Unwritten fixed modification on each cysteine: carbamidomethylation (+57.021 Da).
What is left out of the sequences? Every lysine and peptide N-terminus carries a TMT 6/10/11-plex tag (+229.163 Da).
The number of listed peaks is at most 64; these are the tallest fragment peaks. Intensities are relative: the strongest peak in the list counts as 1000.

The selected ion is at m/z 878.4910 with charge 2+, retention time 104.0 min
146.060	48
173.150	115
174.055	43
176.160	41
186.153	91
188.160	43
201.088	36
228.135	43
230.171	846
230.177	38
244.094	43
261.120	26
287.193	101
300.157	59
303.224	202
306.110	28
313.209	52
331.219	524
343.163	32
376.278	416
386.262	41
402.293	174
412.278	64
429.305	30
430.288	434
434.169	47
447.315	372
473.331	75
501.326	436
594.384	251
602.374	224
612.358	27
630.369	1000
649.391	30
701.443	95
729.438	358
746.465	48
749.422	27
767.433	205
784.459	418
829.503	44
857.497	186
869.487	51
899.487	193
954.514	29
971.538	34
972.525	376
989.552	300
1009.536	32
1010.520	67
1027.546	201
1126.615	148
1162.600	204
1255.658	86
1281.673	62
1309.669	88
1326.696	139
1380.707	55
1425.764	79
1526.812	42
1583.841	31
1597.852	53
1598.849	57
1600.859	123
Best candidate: TVAEVQDW(+3.99)FAK [90%]
Monoisotopic mass: 1754.9609 Da
Precursor error: +3.7 ppm
Backbone bonds with an ion: 10 of 10
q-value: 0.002
From protein: Peptidoglycan-binding LysM (Dhaf_2242, B8FSR2)
Stretches of unproven order: none
Ion assignments: y1 +K (376.278), y2 +A (447.315), y3 +F (594.384), y4 +W(+3.99) (784.459), y5 +D (899.487), y6 +Q (1027.546), y7 +V (1126.615), y8 +E (1255.658), y9 +A (1326.696), y10 +V (1425.764), b1 +T (331.219), b2 +V (430.288), b3 +A (501.326), b4 +E (630.369), b5 +V (729.438), b6 +Q (857.497), b7 +D (972.525), b8 +W(+3.99) (1162.600), b9 +F (1309.669), b10 +A (1380.707), y2-H2O (429.305), y4-NH3 (767.433), y6-H2O (1009.536), y6-NH3 (1010.520), b2-H2O (412.278), b4-H2O (612.358), b7-H2O (954.514), a1 (303.224), a2 (402.293), a3 (473.331), a4 (602.374), a5 (701.443), a6 (829.503), a9 (1281.673), prec-H2O 2+ (869.487), internal AE (201.088), internal VQ (228.135), internal QD (244.094), internal VAE (300.157), internal DW(+3.99) (306.110), internal VQD (343.163), internal QDW(+3.99) (434.169), cleaved tag (230.171)

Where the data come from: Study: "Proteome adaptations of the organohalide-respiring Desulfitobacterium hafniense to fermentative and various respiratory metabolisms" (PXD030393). The sample was obtained from Desulfitobacterium hafniense DCB-2. Conditions of this sample: strain: DCB-2; material: cells; extract: OFF-Gel peptide fraction; fraction: 01. The protease used was trypsin. MS/MS on Orbitrap Fusion Lumos, fragmentation by HCD.